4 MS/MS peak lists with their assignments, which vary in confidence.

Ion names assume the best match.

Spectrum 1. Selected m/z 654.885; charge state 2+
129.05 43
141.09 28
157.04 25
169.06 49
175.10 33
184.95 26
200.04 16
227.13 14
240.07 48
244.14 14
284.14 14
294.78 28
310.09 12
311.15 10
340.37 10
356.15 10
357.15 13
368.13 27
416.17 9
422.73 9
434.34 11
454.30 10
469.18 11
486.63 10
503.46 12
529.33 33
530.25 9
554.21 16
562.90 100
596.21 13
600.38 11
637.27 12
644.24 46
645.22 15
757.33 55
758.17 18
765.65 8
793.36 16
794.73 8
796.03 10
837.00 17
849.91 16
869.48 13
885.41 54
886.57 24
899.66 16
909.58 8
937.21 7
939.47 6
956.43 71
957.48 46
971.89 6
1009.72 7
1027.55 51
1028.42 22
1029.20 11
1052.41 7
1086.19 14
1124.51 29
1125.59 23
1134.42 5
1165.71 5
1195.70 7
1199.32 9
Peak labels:
a2 or y1-18 157.04
y1 175.10
b2 184.95
y3 416.17
y4 529.33
y4 isotope 530.25
y10^2 562.90
a7 637.27
y5 644.24
y5 isotope 645.22
y6 757.33
y6 isotope 758.17
y7 885.41
y7 isotope 886.57
y8-17 939.47
y8 956.43
y8 isotope 957.48
y9 1027.55
y9 isotope 1028.42
y10 1124.51
y10 isotope 1125.59
b11 1134.42
y11 1195.70
First choice: IAPAAQLDLQLR (confident)
Molecular formula: C58H101N17O17; Bond coverage: 10 of 11; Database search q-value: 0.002; Species: Xenopus laevis; Order not fixed by the main ion series: Q10-L11

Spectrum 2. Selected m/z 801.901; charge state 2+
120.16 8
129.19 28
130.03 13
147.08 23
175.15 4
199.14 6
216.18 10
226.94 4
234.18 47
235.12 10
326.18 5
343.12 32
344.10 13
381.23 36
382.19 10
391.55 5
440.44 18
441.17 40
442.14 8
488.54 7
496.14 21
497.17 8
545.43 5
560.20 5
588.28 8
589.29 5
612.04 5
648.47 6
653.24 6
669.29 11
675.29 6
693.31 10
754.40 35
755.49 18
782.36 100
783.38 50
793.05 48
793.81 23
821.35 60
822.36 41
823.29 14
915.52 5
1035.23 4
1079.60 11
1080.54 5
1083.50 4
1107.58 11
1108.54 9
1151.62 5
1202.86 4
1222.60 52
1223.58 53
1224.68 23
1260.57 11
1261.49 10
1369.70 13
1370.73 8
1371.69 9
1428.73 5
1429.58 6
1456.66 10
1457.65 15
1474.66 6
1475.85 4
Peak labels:
F immonium 120.16
y1-18 129.19
y1 147.08
y2-18 216.18
y2 234.18
b3-17 326.18
b3 343.12
y3 381.23
y3 isotope 382.19
b9^2 440.44
y4 496.14
b7 669.29
b8 782.36
b8 isotope 783.38
precursor-18^2 793.05
y7 821.35
a11 1079.60
b11 1107.58
b11 isotope 1108.54
b12 1222.60
y12 1260.57
y12 isotope 1261.49
b13 1369.70
b13 isotope 1370.73
a14 1428.73
b14 1456.66
First choice: EGRPGATLPPMDFSK (confident)
Molecular formula: C70H111N19O22S; Bond coverage: 8 of 14; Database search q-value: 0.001; Species: Xenopus laevis; Order not fixed by the main ion series: E1-R3, P4-T7, P10-M11

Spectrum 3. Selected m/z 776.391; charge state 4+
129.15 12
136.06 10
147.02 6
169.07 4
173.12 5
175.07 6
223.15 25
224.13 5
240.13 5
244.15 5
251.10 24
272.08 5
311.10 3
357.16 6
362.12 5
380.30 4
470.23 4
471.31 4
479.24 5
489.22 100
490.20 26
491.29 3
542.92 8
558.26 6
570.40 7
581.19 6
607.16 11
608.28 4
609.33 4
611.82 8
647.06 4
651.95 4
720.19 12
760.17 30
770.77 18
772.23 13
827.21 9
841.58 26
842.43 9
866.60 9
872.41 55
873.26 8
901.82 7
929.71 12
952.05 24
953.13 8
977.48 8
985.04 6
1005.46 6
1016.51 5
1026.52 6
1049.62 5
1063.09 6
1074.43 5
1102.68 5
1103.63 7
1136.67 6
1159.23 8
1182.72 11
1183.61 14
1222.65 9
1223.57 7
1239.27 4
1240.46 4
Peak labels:
Y immonium 136.06
y1 175.07
a2 223.15
b4^2 240.13
b2 251.10
b3-18 362.12
b3 380.30
b4 479.24
y4 489.22
y4 isotope 490.20
b5 or y5-17 607.16
b6 720.19
precursor-18^4 772.23
b21^3 or y21-17^3 827.21
b22^3 or b8-18 872.41
b16^2 901.82
b9 1005.46
y17^2 1049.62
b20^2 1182.72
First choice: HIEVQILGDKYGNVVHLYERDC(diox)SVQR (likely)

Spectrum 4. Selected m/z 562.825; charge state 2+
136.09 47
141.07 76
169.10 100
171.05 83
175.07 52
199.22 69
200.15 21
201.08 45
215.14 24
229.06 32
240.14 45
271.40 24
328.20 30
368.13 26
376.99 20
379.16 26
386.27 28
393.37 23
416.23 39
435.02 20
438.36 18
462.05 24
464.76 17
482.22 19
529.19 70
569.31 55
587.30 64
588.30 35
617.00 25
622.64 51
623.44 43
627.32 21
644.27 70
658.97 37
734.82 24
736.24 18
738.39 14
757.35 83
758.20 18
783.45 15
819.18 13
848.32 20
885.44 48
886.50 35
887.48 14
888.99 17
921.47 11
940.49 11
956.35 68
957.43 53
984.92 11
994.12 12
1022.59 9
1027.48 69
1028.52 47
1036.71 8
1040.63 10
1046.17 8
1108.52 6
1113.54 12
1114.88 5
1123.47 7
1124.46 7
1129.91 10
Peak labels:
a2 141.07
b2 169.10
y1 175.07
b3 240.14
b4 368.13
y6^2 379.16
y3 416.23
y4 529.19
y5-17 627.32
y5 644.27
y6 757.35
y6 isotope 758.20
y7 885.44
y7 isotope 886.50
y8 956.35
y9 1027.48
y9 isotope 1028.52
First choice: PAAQLDLQLR (confident)
Molecular formula: C49H85N15O15; Bond coverage: 8 of 9; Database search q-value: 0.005; Species: Xenopus laevis; Order not fixed by the main ion series: Q8-L9

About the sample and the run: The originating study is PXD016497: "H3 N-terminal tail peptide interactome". Taxonomy: Xenopus laevis. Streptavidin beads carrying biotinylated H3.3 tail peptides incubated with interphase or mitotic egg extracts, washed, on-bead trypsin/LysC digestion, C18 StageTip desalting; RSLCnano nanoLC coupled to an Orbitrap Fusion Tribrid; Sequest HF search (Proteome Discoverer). Enzyme: trypsin. For these spectra the fragmentation method was HCD. Fragment m/z values are accurate only to about 0.5.